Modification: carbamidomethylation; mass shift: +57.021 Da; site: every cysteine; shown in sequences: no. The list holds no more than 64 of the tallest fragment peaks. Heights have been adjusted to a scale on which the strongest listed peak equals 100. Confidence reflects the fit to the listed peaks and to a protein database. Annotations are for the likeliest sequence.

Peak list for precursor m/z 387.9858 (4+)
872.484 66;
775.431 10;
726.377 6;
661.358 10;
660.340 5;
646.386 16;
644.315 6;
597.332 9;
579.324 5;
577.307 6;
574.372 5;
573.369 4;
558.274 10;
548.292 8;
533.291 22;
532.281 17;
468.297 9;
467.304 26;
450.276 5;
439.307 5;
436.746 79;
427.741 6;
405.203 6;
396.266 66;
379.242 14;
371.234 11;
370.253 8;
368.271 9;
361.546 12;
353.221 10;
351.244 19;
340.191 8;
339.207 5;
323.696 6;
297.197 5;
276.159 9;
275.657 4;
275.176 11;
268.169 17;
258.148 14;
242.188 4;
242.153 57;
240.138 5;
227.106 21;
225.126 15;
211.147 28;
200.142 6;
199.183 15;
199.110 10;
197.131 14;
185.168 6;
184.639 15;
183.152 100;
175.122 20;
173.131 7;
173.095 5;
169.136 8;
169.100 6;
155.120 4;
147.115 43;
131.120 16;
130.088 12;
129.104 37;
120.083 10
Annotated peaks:
| m/z | ion |
|---|---|
| 147.115 | y1 |
| 276.159 | y2 |
| 405.203 | y3 |
| 646.386 | y5 |
| 323.696 | y5(2+) |
| 775.431 | y6 |
| 872.484 | y7 |
| 436.746 | y7(2+) |
| 361.546 | y9(3+) |
| 200.142 | b2 |
| 297.197 | b3 |
| 396.266 | b4 |
| 467.304 | b5 |
| 129.104 | y1-18 |
| 130.088 | y1-17 |
| 258.148 | y2-18 |
| 427.741 | y7-18(2+) |
| 379.242 | b4-17 |
| 450.276 | b5-17 |
| 368.271 | a4 |
| 439.307 | a5 |
| 268.169 | APV internal |
| 339.207 | APVA internal |
| 340.191 | IPE internal |
| 353.221 | EIK-18 internal |
| 371.234 | EIK internal |
| 597.332 | PEIKE internal |
| 726.377 | PEIKEE internal |
First choice: KAPVAPIPEIKEEK (99%)
Molecular formula: C71H121N17O21
Explained intensity: 50%
Bonds covered: 10 of 13
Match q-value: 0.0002
Source protein: Daptomycin-sensing surface protein LiaX (liaX, A0AAW9JQL8)
Protein's organism: Carnobacterium maltaromaticum
Measured neutral mass: 1547.914 Da
Order not shown by the fragments: K1-A2, P6-I7, I10-K11

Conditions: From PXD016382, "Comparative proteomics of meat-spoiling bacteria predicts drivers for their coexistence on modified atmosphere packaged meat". The sample: material: bacterial cells; medium: meat simulation medium; time: exponential growth phase. Digestion protease: trypsin. How were the spectra acquired? On Q Exactive HF-X, using HCD.